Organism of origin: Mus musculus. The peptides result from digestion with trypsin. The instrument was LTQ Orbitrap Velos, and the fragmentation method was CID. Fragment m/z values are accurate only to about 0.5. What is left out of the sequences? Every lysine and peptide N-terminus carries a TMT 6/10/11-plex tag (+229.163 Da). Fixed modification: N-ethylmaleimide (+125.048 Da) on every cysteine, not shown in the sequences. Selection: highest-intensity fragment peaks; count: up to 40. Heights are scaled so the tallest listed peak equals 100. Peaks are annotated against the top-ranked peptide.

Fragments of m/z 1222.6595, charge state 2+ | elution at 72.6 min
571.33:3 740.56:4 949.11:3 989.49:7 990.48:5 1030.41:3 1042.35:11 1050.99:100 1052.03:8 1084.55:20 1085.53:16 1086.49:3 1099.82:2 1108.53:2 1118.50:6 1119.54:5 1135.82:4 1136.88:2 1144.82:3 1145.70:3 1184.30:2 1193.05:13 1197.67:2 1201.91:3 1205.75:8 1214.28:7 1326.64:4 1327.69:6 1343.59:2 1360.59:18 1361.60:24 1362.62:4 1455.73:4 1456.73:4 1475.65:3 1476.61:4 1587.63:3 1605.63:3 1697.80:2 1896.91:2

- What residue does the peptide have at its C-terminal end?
  Arginine (R)

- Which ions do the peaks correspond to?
  989.49,y8
1118.50,y9 +E
1360.59,y11 +LE
1475.65,y12 +D
1050.99,y17^2+
571.33,b3 +DII
1084.55,b7
1197.67,b8 +L
1326.64,b9 +E
1455.73,b10 +E
1343.59,y11-NH3
1587.63,y13-NH3
990.48,y8 13C
1085.53,b7 13C
1119.54,y9 13C
1456.73,b10 13C

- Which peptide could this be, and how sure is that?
  1. DIILREDLEELQAQYPNR - 99%

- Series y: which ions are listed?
  y8, y9, y11, y12 and y17.

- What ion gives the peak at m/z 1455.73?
  The signal at m/z 1455.73 is annotated b10: the first 10 residues (DIILREDLEE), charge 1+.

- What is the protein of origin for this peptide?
  NADH-cytochrome b5 reductase 1 (Cyb5r1, Q9DB73), residues 219 to 236.

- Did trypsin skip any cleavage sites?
  After R5; 1 in total.